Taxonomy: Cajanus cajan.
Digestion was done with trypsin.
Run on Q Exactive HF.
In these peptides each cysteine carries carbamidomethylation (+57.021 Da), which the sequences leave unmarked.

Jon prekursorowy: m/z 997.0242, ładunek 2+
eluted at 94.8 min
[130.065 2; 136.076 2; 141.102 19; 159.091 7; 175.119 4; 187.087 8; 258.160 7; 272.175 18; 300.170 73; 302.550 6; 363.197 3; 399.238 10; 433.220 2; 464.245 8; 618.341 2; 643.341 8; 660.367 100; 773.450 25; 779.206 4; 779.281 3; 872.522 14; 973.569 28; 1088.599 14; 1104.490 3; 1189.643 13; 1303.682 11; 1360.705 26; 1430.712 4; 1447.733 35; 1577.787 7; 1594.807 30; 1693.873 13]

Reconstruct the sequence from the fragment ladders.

For the precursor at m/z 997.0242 in charge state 2+, the neutral mass is 1992.034 Da.

Start at 19.018 (water plus a proton) and follow the y series from the C-terminus:
y1 175.119: +156.101 = R
y3 363.197: +188.078 = perhaps G + M, or S + T (order unknown)
y4 464.245: +101.048 = T
y6 660.367: +196.122 = perhaps P + V (order unknown)
y7 773.450: +113.083 = L/I
y8 872.522: +99.072 = V
y9 973.569: +101.047 = T
y10 1088.599: +115.030 = D
y11 1189.643: +101.044 = T
y12 1303.682: +114.039 = N
y13 1360.705: +57.023 = G
y14 1447.733: +87.028 = S
y15 1594.807: +147.074 = F
y16 1693.873: +99.066 = V
The last y ion falls 299.17 short of MH+, which corresponds to perhaps L/I + W (order unknown)

From a start of one proton (1.007), the b ions read from the N-terminal end:
b2 300.170: +299.163 = perhaps L/I + W (order unknown)
b3 399.238: +99.068 = V

Combined: [299.163 Da]VFSGNTDTVL[196.122 Da]T[188.078 Da]R. These steps give only the mass of each gap. Each L may be isoleucine.

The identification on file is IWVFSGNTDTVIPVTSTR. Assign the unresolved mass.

IW weighs 299.163, for the gap of 299.163.
PV weighs 196.121, for the gap of 196.122.
ST weighs 188.080, for the gap of 188.078.
Whole peptide: calculated 1992.032 Da, measured 1992.034.

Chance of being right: 99%
Ion assignments: 159.091 = Imm-W | 175.119 = y1 | 272.175 = a2 | 300.170 = b2 | 363.197 = y3 | 399.238 = b3 | 433.220 = internal WVF | 464.245 = y4 | 643.341 = y6-NH3 | 660.367 = y6 | 773.450 = y7 | 872.522 = y8 | 973.569 = y9 | 1088.599 = y10 | 1104.490 = b10-NH3 | 1189.643 = y11 | 1303.682 = y12 | 1360.705 = y13 | 1447.733 = y14 | 1577.787 = y15-NH3 | 1594.807 = y15 | 1693.873 = y16